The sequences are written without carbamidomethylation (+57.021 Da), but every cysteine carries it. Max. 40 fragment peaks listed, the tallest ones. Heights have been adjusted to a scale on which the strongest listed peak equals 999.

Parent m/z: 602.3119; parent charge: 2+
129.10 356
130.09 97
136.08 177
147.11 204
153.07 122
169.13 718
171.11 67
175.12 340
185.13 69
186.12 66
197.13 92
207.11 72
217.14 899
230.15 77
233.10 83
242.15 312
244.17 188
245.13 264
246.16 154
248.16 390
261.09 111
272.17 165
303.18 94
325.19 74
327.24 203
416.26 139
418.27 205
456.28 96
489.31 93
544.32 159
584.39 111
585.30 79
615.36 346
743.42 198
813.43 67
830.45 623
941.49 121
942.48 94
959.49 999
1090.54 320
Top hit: IMESQAQLQR
How sure: secure
Modified residues: none
Elemental formula: C49H86N16O17S
Theoretical neutral mass: 1202.6078 Da
Precursor mass error: +1.2 ppm
Explained intensity: 57%
Bonds covered: 9 of 9
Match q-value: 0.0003
Order not fixed by the main ion series: none
Fragment assignments: 175.12: y1; 303.18: y2; 416.26: y3; 544.32: y4; 615.36: y5; 743.42: y6; 830.45: y7; 959.49: y8; 1090.54: y9; 245.13: b2; 813.43: y7-17; 941.49: y8-18; 942.48: y8-17; 217.14: a2; 233.10: int(ME-28); 242.15: int(QL); 261.09: int(ME)

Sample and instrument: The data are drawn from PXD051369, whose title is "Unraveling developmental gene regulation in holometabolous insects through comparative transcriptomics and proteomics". Source species: Bombyx mori. The peptides result from digestion with trypsin. Fragmentation by HCD; spectra measured on Orbitrap Exploris 480.